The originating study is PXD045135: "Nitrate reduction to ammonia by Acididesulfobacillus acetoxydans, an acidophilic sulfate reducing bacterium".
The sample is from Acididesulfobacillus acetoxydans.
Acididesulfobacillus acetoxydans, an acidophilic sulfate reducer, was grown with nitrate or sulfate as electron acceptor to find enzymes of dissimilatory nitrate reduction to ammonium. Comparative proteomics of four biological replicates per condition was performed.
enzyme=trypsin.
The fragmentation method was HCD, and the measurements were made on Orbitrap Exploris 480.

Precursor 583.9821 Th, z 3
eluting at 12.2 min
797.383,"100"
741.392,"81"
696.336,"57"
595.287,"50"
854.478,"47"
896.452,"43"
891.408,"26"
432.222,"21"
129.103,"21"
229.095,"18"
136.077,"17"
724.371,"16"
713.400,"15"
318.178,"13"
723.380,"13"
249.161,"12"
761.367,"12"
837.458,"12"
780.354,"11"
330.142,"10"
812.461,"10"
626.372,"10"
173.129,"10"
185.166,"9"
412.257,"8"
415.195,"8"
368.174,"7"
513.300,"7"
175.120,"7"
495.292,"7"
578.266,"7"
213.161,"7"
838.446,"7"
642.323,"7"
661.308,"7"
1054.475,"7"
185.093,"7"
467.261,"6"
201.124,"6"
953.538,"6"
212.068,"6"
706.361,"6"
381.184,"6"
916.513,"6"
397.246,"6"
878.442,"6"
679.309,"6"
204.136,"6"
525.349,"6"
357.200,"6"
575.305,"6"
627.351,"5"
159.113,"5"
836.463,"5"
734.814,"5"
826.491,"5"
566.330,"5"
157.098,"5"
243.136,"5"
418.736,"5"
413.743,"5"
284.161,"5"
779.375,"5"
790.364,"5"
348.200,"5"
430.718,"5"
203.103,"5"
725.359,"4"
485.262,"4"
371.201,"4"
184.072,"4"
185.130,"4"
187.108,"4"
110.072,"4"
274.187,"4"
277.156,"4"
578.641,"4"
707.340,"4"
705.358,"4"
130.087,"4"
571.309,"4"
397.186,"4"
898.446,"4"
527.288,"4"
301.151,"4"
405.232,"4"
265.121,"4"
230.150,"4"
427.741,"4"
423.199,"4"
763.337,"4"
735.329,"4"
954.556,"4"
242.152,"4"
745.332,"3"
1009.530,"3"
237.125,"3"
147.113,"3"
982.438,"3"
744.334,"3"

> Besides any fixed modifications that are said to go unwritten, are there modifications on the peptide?
No, none to report.

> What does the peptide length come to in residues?
16 amino acid residues.

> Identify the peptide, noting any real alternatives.
NNTKPSVIVTTYNNGK 99%

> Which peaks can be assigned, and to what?
y1-18 (129.103), y1-17 (130.087), immonium Y (136.077), y1 (147.113), int PS-28 (157.098), int VT-28 (173.129), int PS (185.093), int VI-28 (185.166), y2-17 (187.108), int VT (201.124), int TT (203.103), y2 (204.136), b2-17 (212.068), int VI (213.161), b2 (229.095), int TK (230.150), int TY-28 (237.125), int TY (265.121), int PSV (284.161), y3-17 (301.151), y3 (318.178), b3 (330.142), b7(2+) (371.201), int PSVI (397.246), int KPSV (412.257), y4-17 (415.195), b8-18(2+) (418.736), b8(2+) (427.741), y4 (432.222), y5 (595.287), b6 (642.323), y6-17 (679.309), y6 (696.336), a7 (713.400), b7-18 (723.380), b7-17 (724.371), b7 (741.392), y7-18 (779.375), y7-17 (780.354), y7 (797.383), b8-18 (836.463), b8-17 (837.458), b8 (854.478), y8-18 (878.442), y8 (896.452), b9 (953.538), y9 (1009.530)